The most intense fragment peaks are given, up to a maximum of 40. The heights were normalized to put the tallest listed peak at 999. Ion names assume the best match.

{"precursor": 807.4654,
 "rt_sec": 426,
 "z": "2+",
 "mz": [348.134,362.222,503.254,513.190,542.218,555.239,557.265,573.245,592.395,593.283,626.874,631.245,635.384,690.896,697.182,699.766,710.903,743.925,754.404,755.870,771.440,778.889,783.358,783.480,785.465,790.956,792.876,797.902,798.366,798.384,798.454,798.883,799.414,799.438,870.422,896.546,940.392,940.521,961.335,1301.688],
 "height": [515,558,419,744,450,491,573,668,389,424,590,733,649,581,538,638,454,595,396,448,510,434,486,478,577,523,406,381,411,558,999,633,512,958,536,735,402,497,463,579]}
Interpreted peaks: -
Leading candidate: not identified

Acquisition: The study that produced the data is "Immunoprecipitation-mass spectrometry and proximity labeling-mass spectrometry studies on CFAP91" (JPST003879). The sample was sourced from Mus musculus. For digestion, trypsin was used.